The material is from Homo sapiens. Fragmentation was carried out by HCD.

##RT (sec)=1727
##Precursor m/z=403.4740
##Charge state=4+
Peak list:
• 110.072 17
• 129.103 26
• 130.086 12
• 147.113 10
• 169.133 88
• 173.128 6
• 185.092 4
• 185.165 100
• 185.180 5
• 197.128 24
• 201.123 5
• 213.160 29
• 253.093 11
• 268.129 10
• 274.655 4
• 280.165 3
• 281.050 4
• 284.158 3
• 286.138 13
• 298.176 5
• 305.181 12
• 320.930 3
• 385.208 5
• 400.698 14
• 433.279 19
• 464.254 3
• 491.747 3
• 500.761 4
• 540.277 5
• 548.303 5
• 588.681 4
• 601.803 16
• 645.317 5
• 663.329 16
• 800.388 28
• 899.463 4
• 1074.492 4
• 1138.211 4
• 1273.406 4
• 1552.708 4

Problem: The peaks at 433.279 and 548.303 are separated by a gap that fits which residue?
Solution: Delta = 115.024; match: aspartate (D) (residue mass 115.027).

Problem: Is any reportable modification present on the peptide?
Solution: No reportable modification.

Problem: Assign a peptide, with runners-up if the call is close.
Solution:
1. IVPVTTTVHDDKGTK: 99%

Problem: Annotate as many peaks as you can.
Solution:
110.072 → imm(H)
129.103 → y1-H2O
130.086 → y1-NH3
147.113 → y1
169.133 → internal-VP-CO
173.128 → internal-VT-CO
185.165 → a2
197.128 → internal-VP
201.123 → internal-VT
213.160 → b2
253.093 → internal-HD
274.655 → y5++
280.165 → internal-PVT-H2O
298.176 → internal-PVT
305.181 → y3
400.698 → y7++
433.279 → y4
491.747 → y9-H2O++
500.761 → y9++
548.303 → y5
601.803 → y11++
645.317 → y6-H2O
663.329 → y6
800.388 → y7
899.463 → y8

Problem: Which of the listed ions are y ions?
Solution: y1, y3, y4, y5, y6, y7, y8, y9 and y11.

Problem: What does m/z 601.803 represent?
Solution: At m/z 601.803: y11++, corresponding to the last 11 residues (TTTVHDDKGTK), charge 2+.